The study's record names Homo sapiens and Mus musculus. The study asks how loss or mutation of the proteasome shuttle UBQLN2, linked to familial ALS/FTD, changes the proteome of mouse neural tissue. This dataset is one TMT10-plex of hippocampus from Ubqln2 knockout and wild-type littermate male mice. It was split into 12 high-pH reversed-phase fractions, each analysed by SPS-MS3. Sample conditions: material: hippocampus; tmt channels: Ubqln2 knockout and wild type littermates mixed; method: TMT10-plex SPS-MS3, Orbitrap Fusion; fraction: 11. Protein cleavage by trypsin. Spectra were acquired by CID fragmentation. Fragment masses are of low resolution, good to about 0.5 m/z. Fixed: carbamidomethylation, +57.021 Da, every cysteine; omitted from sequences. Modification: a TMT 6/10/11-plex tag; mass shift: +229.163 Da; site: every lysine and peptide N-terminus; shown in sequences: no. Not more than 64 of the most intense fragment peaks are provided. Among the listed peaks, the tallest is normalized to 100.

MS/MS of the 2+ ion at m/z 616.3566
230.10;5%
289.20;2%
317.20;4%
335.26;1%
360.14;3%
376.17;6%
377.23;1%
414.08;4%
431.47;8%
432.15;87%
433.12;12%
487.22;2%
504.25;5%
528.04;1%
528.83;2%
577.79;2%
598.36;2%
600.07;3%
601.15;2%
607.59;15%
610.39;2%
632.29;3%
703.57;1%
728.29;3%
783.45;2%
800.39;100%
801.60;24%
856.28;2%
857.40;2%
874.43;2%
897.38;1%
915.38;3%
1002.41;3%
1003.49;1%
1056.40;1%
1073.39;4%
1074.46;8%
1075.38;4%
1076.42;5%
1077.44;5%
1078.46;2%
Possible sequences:
1. SDPAQQK	secure
Modifications: only the fixed ones
Molecular formula: C47[13C]8H92N12[15N]2O17
Theoretical neutral mass: 1230.6974 Da
Precursor mass error: +1.0 ppm
Backbone bonds with an ion: 5 of 6
Precursor neutral mass: 1230.699 Da
Peak identities:
376.17 y1 +K
504.25 y2 +Q
632.29 y3 +Q
800.39 y5 +PA
915.38 y6 +D
317.20 b1 +S
432.15 b2 +D
728.29 b5 +PAQ
856.28 b6 +Q
783.45 y5-NH3
897.38 y6-H2O
414.08 b2-H2O
607.59 parent-H2O^2
377.23 y1 13C
433.12 b2 13C
857.40 b6 13C